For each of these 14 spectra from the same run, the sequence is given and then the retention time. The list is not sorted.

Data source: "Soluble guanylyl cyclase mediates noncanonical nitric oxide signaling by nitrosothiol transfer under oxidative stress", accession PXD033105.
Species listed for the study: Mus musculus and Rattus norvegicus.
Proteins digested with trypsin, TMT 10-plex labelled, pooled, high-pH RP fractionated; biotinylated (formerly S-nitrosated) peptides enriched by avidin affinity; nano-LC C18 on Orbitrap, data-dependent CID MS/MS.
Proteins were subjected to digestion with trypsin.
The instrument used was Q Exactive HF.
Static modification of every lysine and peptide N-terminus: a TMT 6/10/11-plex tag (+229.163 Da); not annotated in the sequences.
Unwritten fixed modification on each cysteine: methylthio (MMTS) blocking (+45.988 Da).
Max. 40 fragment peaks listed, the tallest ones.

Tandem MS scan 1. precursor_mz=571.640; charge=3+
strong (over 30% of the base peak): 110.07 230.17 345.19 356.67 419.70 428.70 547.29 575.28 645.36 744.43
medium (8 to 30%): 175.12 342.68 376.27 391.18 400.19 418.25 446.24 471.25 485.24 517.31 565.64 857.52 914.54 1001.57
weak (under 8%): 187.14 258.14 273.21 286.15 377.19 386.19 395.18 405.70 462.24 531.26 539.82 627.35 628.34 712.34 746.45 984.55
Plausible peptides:
* DTEHSGLVQTLQR	99%
Ions assigned: 110.07 = immonium H | 175.12 = y1 | 230.17 = tag ion | 258.14 = int SGL | 286.15 = y2-NH3 | 345.19 = b1 | 356.67 = b4++ | 391.18 = b5-H2O++ | 400.19 = b5++ | 418.25 = a2 | 419.70 = b6-H2O++ | 428.70 = b6++ | 446.24 = b2 | 485.24 = b7++ | 517.31 = y4 | 547.29 = a3 | 565.64 = parent-H2O+++ | 575.28 = b3 | 627.35 = y5-H2O | 628.34 = y5-NH3 | 645.36 = y5 | 712.34 = b4 | 744.43 = y6 | 857.52 = y7 | 914.54 = y8 | 984.55 = y9-NH3 | 1001.57 = y9
Recorded at 87.4 min

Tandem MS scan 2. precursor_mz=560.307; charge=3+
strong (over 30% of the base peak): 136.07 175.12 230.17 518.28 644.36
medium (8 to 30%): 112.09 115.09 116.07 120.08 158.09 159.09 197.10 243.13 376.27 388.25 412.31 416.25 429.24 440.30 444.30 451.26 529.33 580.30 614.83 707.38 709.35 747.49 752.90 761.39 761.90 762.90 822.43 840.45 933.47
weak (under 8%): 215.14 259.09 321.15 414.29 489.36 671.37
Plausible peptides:
* WIDGRLEELYR	99%
Ions assigned: 112.09 = immonium R-NH3 | 136.07 = immonium Y | 158.09 = y1-NH3 | 159.09 = immonium W | 175.12 = y1 | 215.14 = int LE-CO | 230.17 = tag ion | 243.13 = int LE | 259.09 = int EE | 321.15 = y2-NH3 | 388.25 = a1 | 416.25 = b1 | 429.24 = b5++ | 451.26 = y3 | 518.28 = y8++ | 529.33 = b2 | 580.30 = y4 | 614.83 = b8++ | 644.36 = b3 | 671.37 = b9++ | 709.35 = y5 | 752.90 = b10++ | 822.43 = y6 | 840.45 = b5-NH3
Recorded at 161.1 min

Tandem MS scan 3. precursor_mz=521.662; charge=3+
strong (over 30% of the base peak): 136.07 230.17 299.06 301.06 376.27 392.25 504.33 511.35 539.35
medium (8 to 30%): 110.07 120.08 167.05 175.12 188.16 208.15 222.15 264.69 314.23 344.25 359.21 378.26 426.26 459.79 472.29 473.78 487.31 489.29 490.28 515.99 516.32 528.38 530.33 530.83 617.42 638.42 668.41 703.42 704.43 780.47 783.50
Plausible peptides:
* RGIVQYLQK	99%
Ions assigned: 136.07 = immonium Y | 222.15 = b2++ | 230.17 = tag ion | 376.27 = y1 | 392.25 = b5++ | 426.26 = b2-NH3 | 473.78 = b6++ | 487.31 = y2-NH3 | 504.33 = y2 | 515.99 = parent-NH3+++ | 516.32 = parent-NH3+++ isotope | 528.38 = a3 | 530.33 = b7++ | 530.83 = b7++ isotope | 539.35 = b3-NH3 | 617.42 = y3 | 638.42 = b4-NH3 | 780.47 = y4 | 783.50 = b5
Recorded at 120.0 min

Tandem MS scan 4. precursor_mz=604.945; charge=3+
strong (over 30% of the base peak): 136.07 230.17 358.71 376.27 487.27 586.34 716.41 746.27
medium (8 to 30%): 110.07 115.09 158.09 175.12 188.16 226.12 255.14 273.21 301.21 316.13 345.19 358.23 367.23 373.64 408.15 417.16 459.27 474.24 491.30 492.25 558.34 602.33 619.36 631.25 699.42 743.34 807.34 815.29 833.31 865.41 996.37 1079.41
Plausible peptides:
* HCDDSYTPQDK	99%
Ions assigned: 110.07 = immonium H | 136.07 = immonium Y | 226.12 = int PQ | 230.17 = tag ion | 316.13 = b3++ | 358.71 = y4++ | 367.23 = b1 | 373.64 = b4++ | 376.27 = y1 | 408.15 = b5-H2O++ | 417.16 = b5++ | 491.30 = y2 | 602.33 = y3-NH3 | 619.36 = y3 | 631.25 = b3 | 716.41 = y4 | 746.27 = b4 | 815.29 = b5-H2O | 833.31 = b5 | 996.37 = b6 | 1079.41 = b7-H2O
Recorded at 86.7 min

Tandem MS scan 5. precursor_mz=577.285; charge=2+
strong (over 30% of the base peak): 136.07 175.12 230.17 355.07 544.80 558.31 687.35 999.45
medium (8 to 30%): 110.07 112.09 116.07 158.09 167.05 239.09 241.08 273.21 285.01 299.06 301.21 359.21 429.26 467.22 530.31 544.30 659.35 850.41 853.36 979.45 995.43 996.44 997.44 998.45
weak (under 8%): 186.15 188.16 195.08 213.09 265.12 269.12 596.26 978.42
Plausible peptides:
* AQEEYER	99%
Ions assigned: 112.09 = immonium R-NH3 | 136.07 = immonium Y | 158.09 = y1-NH3 | 175.12 = y1 | 230.17 = tag ion | 273.21 = a1 | 301.21 = b1 | 429.26 = b2 | 467.22 = y3 | 530.31 = a3 | 558.31 = b3 | 596.26 = y4 | 659.35 = a4 | 687.35 = b4 | 850.41 = b5 | 853.36 = y6 | 979.45 = b6
Recorded at 46.4 min

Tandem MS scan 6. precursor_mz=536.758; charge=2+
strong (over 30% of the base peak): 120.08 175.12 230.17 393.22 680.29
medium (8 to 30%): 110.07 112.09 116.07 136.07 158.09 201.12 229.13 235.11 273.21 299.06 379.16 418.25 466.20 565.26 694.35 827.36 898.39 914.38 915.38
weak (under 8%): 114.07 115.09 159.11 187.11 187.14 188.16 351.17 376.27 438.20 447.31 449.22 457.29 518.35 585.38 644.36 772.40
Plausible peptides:
* CSVDFAR	99%
Ions assigned: 112.09 = immonium R-NH3 | 120.08 = immonium F | 158.09 = y1-NH3 | 159.11 = int SV-CO | 175.12 = y1 | 187.11 = int SV | 229.13 = y2-NH3 | 230.17 = tag ion | 351.17 = a1 | 379.16 = b1 | 393.22 = y3 | 438.20 = a2 | 466.20 = b2 | 565.26 = b3 | 680.29 = b4 | 694.35 = y6 | 827.36 = b5 | 898.39 = b6
Recorded at 129.0 min

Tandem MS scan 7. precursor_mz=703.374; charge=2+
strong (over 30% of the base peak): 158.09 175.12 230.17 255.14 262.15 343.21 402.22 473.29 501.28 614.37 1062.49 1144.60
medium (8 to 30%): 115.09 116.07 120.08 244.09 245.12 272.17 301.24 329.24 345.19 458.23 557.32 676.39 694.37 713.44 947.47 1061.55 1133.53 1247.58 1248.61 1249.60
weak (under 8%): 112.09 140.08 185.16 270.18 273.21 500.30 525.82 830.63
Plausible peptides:
* DGVLVSTQDSR	99%
Ions assigned: 112.09 = immonium R-NH3 | 158.09 = y1-NH3 | 175.12 = y1 | 230.17 = tag ion | 244.09 = int QD | 245.12 = y2-NH3 | 262.15 = y2 | 270.18 = int GVL | 345.19 = b1 | 402.22 = b2 | 473.29 = a3 | 501.28 = b3 | 614.37 = b4 | 694.37 = parent-H2O++ | 713.44 = b5 | 1061.55 = y10 | 1144.60 = b9
Recorded at 90.2 min

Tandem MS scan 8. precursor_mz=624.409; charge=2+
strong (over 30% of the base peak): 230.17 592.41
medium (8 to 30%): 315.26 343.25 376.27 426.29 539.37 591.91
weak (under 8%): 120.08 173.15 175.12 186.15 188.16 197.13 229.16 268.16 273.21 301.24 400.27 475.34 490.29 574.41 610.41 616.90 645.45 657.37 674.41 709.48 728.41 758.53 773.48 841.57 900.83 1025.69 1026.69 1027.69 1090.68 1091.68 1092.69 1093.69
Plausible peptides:
* LM(ox)LAVVK	99%
Ions assigned: 230.17 = tag ion | 315.26 = a1 | 343.25 = b1 | 376.27 = y1 | 426.29 = b2-CH4SO | 475.34 = y2 | 490.29 = b2 | 539.37 = b3-CH4SO | 574.41 = y3 | 592.41 = parent-CH4SO++ | 610.41 = b4-CH4SO | 645.45 = y4 | 674.41 = b4 | 709.48 = b5-CH4SO | 758.53 = y5 | 773.48 = b5 | 841.57 = y6-CH4SO
Recorded at 147.5 min

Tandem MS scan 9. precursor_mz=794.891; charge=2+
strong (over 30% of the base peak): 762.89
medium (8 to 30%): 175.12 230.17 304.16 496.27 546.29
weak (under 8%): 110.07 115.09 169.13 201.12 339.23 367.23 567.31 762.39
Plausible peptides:
* HEAM(ox)ITDLEER	99%
Ions assigned: 110.07 = immonium H | 175.12 = y1 | 230.17 = tag ion | 304.16 = y2 | 339.23 = a1 | 367.23 = b1 | 496.27 = b2 | 546.29 = y4 | 567.31 = b3 | 762.89 = parent-CH4SO++
Recorded at 80.8 min

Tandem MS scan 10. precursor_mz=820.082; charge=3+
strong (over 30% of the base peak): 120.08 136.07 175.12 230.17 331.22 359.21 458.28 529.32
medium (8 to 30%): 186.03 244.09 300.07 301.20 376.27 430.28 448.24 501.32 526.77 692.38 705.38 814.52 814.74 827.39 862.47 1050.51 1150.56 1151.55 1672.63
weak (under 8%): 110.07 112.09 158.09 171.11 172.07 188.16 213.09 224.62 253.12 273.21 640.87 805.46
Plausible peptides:
* EVAYLGNEVSDEECLKR	99%
Ions assigned: 112.09 = immonium R-NH3 | 136.07 = immonium Y | 158.09 = y1-NH3 | 171.11 = int VA | 172.07 = int GN | 175.12 = y1 | 230.17 = tag ion | 244.09 = int NE | 331.22 = a1 | 359.21 = b1 | 430.28 = a2 | 458.28 = b2 | 501.32 = a3 | 526.77 = y6++ | 529.32 = b3 | 692.38 = b4 | 805.46 = b5 | 827.39 = y12++ | 1050.51 = y16++
Recorded at 156.8 min

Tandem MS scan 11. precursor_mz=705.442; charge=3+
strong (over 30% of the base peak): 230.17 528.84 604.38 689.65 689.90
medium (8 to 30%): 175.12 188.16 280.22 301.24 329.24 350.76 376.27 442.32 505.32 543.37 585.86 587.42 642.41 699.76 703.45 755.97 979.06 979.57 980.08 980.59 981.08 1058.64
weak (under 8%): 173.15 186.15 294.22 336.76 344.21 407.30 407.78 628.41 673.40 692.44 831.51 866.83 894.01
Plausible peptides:
* KILQDGGLQVVEK	99%
Ions assigned: 230.17 = tag ion | 294.22 = b1++ | 350.76 = b2++ | 376.27 = y1 | 407.30 = b3++ | 505.32 = y2 | 528.84 = b5++ | 585.86 = b7++ | 587.42 = b1 | 604.38 = y3 | 642.41 = b8++ | 699.76 = parent-NH3+++ | 703.45 = y4 | 755.97 = b10++ | 831.51 = y5 | 1058.64 = y8
Recorded at 139.8 min

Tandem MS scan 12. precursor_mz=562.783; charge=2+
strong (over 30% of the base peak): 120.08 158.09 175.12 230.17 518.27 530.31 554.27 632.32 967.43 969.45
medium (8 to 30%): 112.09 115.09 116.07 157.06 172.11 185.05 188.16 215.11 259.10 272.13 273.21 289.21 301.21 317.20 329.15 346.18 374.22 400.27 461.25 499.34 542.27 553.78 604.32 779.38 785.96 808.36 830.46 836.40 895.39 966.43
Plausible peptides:
* SGSGNFGGGR	99%
Ions assigned: 112.09 = immonium R-NH3 | 120.08 = immonium F | 158.09 = y1-NH3 | 175.12 = y1 | 215.11 = y2-NH3 | 230.17 = tag ion | 259.10 = int SGN | 272.13 = y3-NH3 | 289.21 = a1 | 317.20 = b1 | 329.15 = y4-NH3 | 346.18 = y4 | 374.22 = b2 | 461.25 = b3 | 518.27 = b4 | 553.78 = parent-H2O++ | 554.27 = parent-NH3++ | 604.32 = a5 | 632.32 = b5 | 779.38 = b6 | 808.36 = y9 | 836.40 = b7
Recorded at 43.4 min

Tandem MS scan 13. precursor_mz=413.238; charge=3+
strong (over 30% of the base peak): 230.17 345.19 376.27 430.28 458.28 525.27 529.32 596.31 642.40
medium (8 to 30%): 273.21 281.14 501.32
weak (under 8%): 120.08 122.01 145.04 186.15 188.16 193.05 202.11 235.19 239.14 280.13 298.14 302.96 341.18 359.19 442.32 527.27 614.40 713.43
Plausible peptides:
* DLALACK	99%
Ions assigned: 230.17 = tag ion | 345.19 = b1 | 376.27 = y1 | 430.28 = a2 | 458.28 = b2 | 501.32 = a3 | 525.27 = y2 | 529.32 = b3 | 596.31 = y3 | 614.40 = a4 | 642.40 = b4 | 713.43 = b5
Recorded at 154.7 min

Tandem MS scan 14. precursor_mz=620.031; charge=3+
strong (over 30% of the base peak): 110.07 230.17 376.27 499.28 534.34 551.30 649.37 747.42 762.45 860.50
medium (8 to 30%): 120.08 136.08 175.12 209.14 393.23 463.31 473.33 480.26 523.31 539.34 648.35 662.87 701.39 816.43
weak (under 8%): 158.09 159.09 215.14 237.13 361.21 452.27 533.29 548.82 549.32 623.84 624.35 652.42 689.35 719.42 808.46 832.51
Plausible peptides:
* YSAPVIHVLDASK	99%
Ions assigned: 110.07 = immonium H | 136.08 = immonium Y | 209.14 = int HV-CO | 230.17 = tag ion | 237.13 = int HV | 376.27 = y1 | 393.23 = b1 | 452.27 = a2 | 463.31 = y2 | 480.26 = b2 | 499.28 = b7++ | 523.31 = a3 | 533.29 = b3-H2O | 534.34 = y3 | 548.82 = b8++ | 549.32 = b8++ isotope | 551.30 = b3 | 648.35 = b4 | 649.37 = y4 | 662.87 = b10++ | 719.42 = a5 | 747.42 = b5 | 762.45 = y5 | 832.51 = a6 | 860.50 = b6
Recorded at 145.2 min